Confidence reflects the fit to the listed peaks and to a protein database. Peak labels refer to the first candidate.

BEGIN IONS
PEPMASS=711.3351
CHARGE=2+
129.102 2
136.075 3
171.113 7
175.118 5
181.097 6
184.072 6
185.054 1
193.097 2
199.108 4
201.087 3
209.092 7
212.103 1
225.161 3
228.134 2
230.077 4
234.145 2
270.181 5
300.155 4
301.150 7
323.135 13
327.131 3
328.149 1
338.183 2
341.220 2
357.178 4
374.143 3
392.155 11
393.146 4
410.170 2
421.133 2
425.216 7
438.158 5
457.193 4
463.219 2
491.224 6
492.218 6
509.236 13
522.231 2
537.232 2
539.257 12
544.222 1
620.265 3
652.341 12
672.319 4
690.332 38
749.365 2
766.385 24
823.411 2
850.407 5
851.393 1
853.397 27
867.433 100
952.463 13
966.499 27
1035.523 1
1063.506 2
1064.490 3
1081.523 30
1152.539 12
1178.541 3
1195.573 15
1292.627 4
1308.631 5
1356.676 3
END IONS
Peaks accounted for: y7 at 867.433 | y9 at 1081.523 | y8 at 966.499 | y6 at 766.385 | y10 at 1195.573 | b3-H2O at 323.135 | y4 at 539.257 | y5 at 652.341 | b2-H2O at 209.092 | y3 at 425.216 | y1 at 175.118 | b4-H2O at 438.158 | y7-NH3 at 850.407 | y11 at 1292.627 | int(NN[Deamidated]) at 230.077 | a2 at 199.108 | Y immonium at 136.075 | int(PNN[Deamidated]) at 327.131 | y10-NH3 at 1178.541 | y9-NH3 at 1064.490 | b5-H2O at 537.232 | y4-NH3 at 522.231 | int(NL) at 228.134 | y2 at 338.183 | y9-H2O at 1063.506 | y6-NH3 at 749.365 | int(PN) at 212.103
Candidate: EPNN[Deamidated]VTNLNSYR
Match confidence: high, 99%
Calculated mass: 1420.6583 Da | Mass error: -1.8 ppm | Matched intensity: 58% | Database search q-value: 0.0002

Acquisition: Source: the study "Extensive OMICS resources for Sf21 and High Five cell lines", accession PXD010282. Organisms in this study: Spodoptera frugiperda and Trichoplusia ni. Experimental condition: strain: High Five; material: cells; extract: tryptic peptides, high pH reversed-phase prefractionated; method: MaxQuant Andromeda peak list, HCD FTMS. The protease used was trypsin. Charge deconvolution was applied to those fragments whose charge was readable.